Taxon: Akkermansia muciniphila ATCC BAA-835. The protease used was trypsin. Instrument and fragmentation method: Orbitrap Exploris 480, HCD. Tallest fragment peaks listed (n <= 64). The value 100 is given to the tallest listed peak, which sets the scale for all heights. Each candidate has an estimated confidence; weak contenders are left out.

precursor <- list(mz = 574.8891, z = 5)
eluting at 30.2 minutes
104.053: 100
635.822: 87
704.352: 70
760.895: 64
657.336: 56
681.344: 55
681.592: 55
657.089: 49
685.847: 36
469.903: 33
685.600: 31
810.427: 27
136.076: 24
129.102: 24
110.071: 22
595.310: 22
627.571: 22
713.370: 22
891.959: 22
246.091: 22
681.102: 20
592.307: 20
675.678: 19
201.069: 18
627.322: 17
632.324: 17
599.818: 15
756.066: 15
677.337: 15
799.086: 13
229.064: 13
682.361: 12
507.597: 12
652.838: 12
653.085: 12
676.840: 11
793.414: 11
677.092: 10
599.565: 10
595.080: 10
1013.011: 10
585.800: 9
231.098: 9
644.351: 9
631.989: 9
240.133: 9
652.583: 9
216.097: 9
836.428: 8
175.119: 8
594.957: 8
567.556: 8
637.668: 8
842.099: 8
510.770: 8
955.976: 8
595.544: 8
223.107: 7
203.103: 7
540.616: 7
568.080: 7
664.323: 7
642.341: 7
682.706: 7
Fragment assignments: 175.119 = y1 +R, 644.351 = y6, 510.770 = y9^2 +GRY, 592.307 = y10^2 +Y, 635.822 = y11^2 +S, 704.352 = y12^2 +H, 469.903 = y12^3, 760.895 = y13^2 +L, 507.597 = y13^3, 810.427 = y14^2 +V, 540.616 = y14^3, 891.959 = y15^2 +Y, 955.976 = y16^2 +Q, 637.668 = y16^3, 1013.011 = y17^2 +N, 675.678 = y17^3, 713.370 = y18^3 +L, 756.066 = y19^3 +K, 799.086 = y20^3 +E, 842.099 = y21^3 +E, 246.091 = b2 +MN, 627.322 = y6-17, 229.064 = b2-17, 203.103 = int. TE-28, 216.097 = int. NT, 231.098 = int. TE, 104.053 = M immonium, 110.071 = H immonium, 136.076 = Y immonium
Peptide candidates:
1. MNTEEKLNQYVLHSYGRYPMAAVR, 0.99
PTMs: none
Formula: C126H196N36O37S2
Mass error: +3.0 ppm
Intensity explained: 53%
Backbone bonds with an ion: 16 of 23
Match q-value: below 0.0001
Protein match: Acetylornithine and succinylornithine aminotransferase (Amuc_0872, B2UQH0)
Protein's organism: Akkermansia muciniphila
Measured neutral mass: 2869.409 Da
Order not shown by the fragments: M1-N2, G16-Y18, P19-V23